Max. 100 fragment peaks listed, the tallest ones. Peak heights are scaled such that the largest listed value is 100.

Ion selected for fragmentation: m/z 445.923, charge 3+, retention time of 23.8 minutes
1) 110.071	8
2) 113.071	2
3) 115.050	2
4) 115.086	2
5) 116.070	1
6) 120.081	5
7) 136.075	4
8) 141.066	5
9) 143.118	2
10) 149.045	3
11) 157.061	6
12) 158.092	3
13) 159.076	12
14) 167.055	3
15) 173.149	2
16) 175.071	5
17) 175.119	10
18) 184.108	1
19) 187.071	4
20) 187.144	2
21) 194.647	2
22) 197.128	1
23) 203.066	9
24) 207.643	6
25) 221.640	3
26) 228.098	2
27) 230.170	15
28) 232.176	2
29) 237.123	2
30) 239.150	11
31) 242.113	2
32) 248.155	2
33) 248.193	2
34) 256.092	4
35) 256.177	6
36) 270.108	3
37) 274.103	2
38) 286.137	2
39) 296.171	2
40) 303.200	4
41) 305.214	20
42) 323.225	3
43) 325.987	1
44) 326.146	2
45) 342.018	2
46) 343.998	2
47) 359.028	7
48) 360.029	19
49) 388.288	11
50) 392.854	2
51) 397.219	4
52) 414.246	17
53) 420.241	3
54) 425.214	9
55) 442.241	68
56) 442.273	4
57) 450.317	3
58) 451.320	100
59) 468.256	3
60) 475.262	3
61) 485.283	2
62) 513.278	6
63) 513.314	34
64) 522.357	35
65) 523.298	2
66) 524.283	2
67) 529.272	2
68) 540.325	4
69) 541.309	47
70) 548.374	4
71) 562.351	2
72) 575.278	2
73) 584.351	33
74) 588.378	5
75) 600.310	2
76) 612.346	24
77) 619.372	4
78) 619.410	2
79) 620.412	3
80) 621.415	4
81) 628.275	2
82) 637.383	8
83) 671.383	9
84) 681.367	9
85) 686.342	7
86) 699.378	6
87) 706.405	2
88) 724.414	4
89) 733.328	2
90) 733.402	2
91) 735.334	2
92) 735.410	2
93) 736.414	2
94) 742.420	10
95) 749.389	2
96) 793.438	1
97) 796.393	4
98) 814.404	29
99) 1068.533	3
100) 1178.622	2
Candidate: VRGEVASDAK[TMTpro], probability 99%
Modified residues: a TMTpro tag on K10
Elemental formula: C50[13C]7H99N15[15N]2O19
Calculated monoisotopic mass: 1334.7479 Da
Bond coverage: 7 of 9
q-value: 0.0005
From protein: Galectin-1 (Lgals1, P16045)
Protein's organism: Mus musculus
Precursor neutral mass: 1334.747 Da
Labelled peaks: 120.081 [b2-NH3²⁺], 141.066 [int. AS-H2O], 159.076 [int. AS], 175.071 [int. SD-CO], 187.071 [int. GE], 203.066 [int. SD], 239.150 [b2-NH3], 256.092 [int. ASD-H2O], 256.177 [b2], 274.103 [int. ASD], 286.137 [int. GEV], 296.171 [b3-NH3], 305.214 [cleaved tag], 414.246 [a4], 425.214 [b4-NH3], 442.241 [b4], 451.320 [y1], 513.314 [a5], 522.357 [y2], 523.298 [b5-H2O], 524.283 [b5-NH3], 541.309 [b5], 584.351 [a6], 612.346 [b6], 619.372 [y3-H2O], 637.383 [y3], 671.383 [a7], 681.367 [b7-H2O], 699.378 [b7], 706.405 [y4-H2O], 724.414 [y4], 796.393 [b8-H2O], 814.404 [b8]

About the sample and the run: This sample is of Mus musculus origin. Sample conditions: material: chondrocytes; extract: total protein (unenriched); fraction: 11. Protein cleavage by trypsin. MS instrument: Orbitrap Fusion Lumos.